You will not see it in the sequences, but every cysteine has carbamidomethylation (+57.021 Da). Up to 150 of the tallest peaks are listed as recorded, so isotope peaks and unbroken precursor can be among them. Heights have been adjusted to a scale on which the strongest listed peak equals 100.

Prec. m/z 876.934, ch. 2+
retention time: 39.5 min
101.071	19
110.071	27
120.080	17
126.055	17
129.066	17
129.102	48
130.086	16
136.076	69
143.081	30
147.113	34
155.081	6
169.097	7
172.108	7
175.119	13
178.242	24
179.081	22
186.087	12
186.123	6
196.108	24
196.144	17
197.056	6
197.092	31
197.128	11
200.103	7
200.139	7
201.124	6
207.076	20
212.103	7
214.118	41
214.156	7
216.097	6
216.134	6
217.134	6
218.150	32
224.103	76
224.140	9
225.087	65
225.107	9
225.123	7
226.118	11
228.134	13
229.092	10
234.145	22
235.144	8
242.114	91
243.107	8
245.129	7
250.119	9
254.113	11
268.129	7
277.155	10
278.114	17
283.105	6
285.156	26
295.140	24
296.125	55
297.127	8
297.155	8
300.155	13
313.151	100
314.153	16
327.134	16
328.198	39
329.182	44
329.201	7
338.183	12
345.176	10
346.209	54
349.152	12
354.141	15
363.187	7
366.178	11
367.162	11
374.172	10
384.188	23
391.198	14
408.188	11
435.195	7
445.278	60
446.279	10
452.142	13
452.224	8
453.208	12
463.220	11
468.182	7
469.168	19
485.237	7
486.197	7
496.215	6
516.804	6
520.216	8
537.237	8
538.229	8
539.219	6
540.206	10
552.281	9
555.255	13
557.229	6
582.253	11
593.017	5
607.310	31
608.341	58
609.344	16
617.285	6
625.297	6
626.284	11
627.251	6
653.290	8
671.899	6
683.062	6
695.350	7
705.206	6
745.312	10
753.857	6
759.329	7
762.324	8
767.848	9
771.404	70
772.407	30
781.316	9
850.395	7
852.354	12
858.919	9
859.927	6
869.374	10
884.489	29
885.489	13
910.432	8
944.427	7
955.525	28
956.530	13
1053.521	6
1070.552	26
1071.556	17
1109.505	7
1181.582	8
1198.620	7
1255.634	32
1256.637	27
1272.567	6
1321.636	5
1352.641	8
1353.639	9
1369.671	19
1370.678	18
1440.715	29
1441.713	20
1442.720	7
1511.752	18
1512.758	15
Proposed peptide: unassigned
Neutral mass: 1751.853 Da

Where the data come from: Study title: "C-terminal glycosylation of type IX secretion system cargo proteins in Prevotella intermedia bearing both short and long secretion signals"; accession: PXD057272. Sample from Prevotella intermedia ATCC 25611 = DSM 20706. Sample details: strain: ATCC 25611; medium: brain-heart infusion and tryptic soy broth with hemin, vitamin K and cysteine; time: 24 h growth. The peptides result from digestion with trypsin. MS/MS acquired on Orbitrap Fusion Lumos.